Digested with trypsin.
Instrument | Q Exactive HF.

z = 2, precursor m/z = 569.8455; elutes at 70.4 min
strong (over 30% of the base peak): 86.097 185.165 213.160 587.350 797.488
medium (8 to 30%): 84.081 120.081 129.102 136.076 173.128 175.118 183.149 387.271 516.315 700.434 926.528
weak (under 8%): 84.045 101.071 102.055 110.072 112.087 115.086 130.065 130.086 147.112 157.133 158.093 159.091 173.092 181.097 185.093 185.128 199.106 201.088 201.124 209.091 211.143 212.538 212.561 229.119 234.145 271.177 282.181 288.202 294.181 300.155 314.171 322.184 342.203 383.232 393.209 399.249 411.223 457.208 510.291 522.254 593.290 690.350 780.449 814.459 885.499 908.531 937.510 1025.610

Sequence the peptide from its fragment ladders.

The neutral mass of the precursor (m/z 569.8455, 2+) is 1137.676 Da.

y ions, from the C-terminus, starting at water plus a proton (19.018):
y1 175.118: +156.100 = R
y2 288.202: +113.084 = L/I
y3 387.271: +99.069 = V
y4 516.315: +129.044 = E
y5 587.350: +71.035 = A
y6 700.434: +113.084 = L/I
y7 797.488: +97.054 = P
y8 926.528: +129.040 = E
y9 1025.610: +99.082 = V
From the last y ion to the whole peptide (MH+): 113.07 = L/I

b series from the N-terminal end, starting value H+ (1.007):
b2 213.160: +212.153 = a mass that would fit L/I + V
b3 342.203: +129.043 = E

For the matched peptide, LVEPIAEVLR, the calculated mass is 1137.676 Da. The ladders do not distinguish L from I.

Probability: 0.99
Annotation:
mz,ion
175.118,y1
288.202,y2
387.271,y3
516.315,y4
587.350,y5
294.181,y5^2
700.434,y6
797.488,y7
399.249,y7^2
926.528,y8
1025.610,y9
213.160,b2
342.203,b3
158.093,y1-17
271.177,y2-17
780.449,y7-17
908.531,y8-18
185.165,a2
157.133,int IA-28
173.092,int AE-28
183.149,int PI-28
185.128,int IA
201.088,int AE
201.124,int VE-28
211.143,int PI
229.119,int VE
282.181,int PIA
300.155,int AEV
314.171,int IAE
411.223,int EPIA
510.291,int PIAEV
84.045,E-18 immonium
86.097,L/I immonium
102.055,E immonium
112.087,R-17 immonium